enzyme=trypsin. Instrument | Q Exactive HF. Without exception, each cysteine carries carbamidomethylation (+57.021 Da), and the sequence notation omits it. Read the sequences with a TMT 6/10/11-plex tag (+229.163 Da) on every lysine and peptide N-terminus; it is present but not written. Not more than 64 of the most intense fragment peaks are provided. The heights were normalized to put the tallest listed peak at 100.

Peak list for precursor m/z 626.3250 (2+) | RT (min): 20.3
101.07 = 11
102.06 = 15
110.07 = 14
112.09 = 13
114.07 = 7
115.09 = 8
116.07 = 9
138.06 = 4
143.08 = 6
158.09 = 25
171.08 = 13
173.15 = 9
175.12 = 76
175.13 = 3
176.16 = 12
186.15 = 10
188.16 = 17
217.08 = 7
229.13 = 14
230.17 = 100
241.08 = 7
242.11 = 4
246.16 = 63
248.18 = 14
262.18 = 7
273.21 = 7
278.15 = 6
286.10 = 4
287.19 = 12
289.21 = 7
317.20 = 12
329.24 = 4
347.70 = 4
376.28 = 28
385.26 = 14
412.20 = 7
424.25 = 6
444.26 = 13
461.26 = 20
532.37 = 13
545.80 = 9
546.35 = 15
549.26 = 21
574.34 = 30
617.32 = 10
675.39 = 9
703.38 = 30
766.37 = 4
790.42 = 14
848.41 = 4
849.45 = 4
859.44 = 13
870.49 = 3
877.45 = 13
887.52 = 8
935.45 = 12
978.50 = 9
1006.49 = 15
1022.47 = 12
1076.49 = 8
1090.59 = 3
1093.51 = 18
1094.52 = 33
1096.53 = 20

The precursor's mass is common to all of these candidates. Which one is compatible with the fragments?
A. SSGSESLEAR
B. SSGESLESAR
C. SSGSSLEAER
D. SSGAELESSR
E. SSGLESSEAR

SSGLESSEAR, choice E.

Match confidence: 99%
Peak assignments: 102.06: E immonium; 112.09: R-NH3 immonium; 158.09: y1-NH3; 175.12: y1; 217.08: ES internal; 229.13: y2-NH3; 230.17: intact tag; 246.16: y2; 289.21: a1; 317.20: b1; 461.26: b3; 546.35: a4; 549.26: y5; 574.34: b4; 617.32: parent-H2O^2; 675.39: a5; 703.38: b5; 790.42: b6; 848.41: y8; 849.45: a7; 859.44: b7-H2O; 877.45: b7; 935.45: y9; 978.50: a8; 1006.49: b8